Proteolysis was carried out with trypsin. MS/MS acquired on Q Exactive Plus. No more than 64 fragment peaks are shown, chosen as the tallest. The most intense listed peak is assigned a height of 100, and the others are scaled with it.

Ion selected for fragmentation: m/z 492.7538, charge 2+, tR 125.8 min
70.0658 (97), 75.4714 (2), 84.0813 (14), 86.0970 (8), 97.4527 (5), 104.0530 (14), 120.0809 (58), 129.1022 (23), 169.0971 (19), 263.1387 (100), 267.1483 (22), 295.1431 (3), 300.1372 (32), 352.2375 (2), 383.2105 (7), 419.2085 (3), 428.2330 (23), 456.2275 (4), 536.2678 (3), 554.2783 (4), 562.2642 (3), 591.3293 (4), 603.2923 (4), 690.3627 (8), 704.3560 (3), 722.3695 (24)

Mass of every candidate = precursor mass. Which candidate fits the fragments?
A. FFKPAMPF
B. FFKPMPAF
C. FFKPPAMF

The answer is A. Per candidate, the matched b and y ions number 6 for A, 3 for B and 3 for C.

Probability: 98%
Ions assigned: 263.1387 is y2; 562.2642 is y5; 690.3627 is y6; 295.1431 is b2; 591.3293 is b5; 722.3695 is b6; 704.3560 is b6-H2O; 267.1483 is a2; 169.0971 is int(PA); 300.1372 is int(PAM); 428.2330 is int(KPAM); 70.0658 is imm P; 84.0813 is imm K-NH3; 104.0530 is imm M; 120.0809 is imm F